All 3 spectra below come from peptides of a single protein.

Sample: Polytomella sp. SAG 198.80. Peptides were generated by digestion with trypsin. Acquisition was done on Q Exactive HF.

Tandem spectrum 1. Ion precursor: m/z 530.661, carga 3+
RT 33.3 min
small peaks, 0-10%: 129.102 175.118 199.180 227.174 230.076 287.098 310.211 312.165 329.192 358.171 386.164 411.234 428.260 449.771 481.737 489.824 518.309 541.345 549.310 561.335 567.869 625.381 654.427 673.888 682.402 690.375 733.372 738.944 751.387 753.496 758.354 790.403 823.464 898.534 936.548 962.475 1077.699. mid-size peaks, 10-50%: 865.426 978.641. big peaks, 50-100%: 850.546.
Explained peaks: y1 +R (175.12) | y3 +GP (329.19) | y4 +V (428.26) | y5 +L (541.35) | y6 +L (654.43) | y7 +V (753.50) | y8 +P (850.55) | y9 +K (978.64) | y9++ (489.82) | y11++ +GV (567.87) | y12++ +N(+0.98) (625.38) | y13++ +N (682.40) | y14++ +L (738.94) | b2 +IL (227.17) | b9 (936.55) | y3-NH3 (312.17) | y4-NH3 (411.23) | y13-NH3++ (673.89) | a2 (199.18) | int. NN(+0.98) (230.08) | int. NN(+0.98)G (287.10) | int. PVL (310.21) | int. NN(+0.98)GV (386.16)
Best match: ILNN(+0.98)GVKPVLLVGPR - firm

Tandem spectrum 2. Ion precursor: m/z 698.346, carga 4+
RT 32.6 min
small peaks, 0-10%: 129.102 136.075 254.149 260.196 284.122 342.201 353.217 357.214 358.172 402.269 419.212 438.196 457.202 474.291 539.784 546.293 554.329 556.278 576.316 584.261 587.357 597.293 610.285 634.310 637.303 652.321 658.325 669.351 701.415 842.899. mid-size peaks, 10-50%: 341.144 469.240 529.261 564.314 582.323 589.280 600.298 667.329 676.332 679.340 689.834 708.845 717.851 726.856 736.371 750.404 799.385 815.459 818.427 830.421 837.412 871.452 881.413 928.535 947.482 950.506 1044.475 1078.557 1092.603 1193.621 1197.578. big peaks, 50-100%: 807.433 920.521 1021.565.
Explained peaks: y2 +LK (260.20) | y4 +DV (474.29) | y6 +NI (701.42) | y7 +N (815.46) | y8 +I (928.54) | y14++ (799.39) | b5 (637.30) | b6 +V (736.37) | b7 +T (837.41) | b7++ (419.21) | b8 +I (950.51) | b9 +Q (1078.56) | b9++ (539.78) | b10++ +N(+0.98) (597.29) | b12++ +GT (676.33) | b13++ +T (726.86) | y1-H2O (129.10) | b12-H2O++ (667.33) | b13-H2O++ (717.85) | b15-H2O++ (842.90) | int. NNID (457.20) | immonium Y (136.08)
Best match: IDDRHVTIQN(+0.98)GTTYSC(+57.02)INNIDVLK - firm

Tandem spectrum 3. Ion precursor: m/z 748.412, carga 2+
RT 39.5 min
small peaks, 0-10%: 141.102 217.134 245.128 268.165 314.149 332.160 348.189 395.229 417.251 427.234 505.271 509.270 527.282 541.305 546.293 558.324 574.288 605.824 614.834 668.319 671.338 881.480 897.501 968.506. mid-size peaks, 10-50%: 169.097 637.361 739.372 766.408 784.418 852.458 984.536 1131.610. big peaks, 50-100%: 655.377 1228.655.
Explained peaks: y3 +SNK (348.19) | y5 +PL (558.32) | y6 +P (655.38) | y7 +E (784.42) | y8 +I (897.50) | y9 +S (984.54) | y10 +F (1131.61) | y11 +P (1228.66) | y11++ (614.83) | b2 +PA (169.10) | b3 +V (268.17) | y6-H2O (637.36) | y7-H2O (766.41) | y11-H2O++ (605.82) | a2 (141.10) | int. PF-CO (217.13) | int. PF (245.13) | int. PFS-H2O (314.15) | int. PFS (332.16) | int. PPLS (395.23) | int. PPLSN (509.27) | int. PFSIE (574.29) | int. PFSIEP (671.34)
Best match: PAVPFSIEPPLSNK - firm

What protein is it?
pyruvate decarboxylase (PPAR00522_LOCUS19080, A0A7S0VED7, Polytomella parva).

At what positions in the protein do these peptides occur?
PAVPFSIEPPLSNK (183-196), ILNNGVKPVLLVGPR (209-223), IDDRHVTIQNGTTYSCINNIDVLK (311-334).

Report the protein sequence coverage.
53 of the 570 residues, or 9%.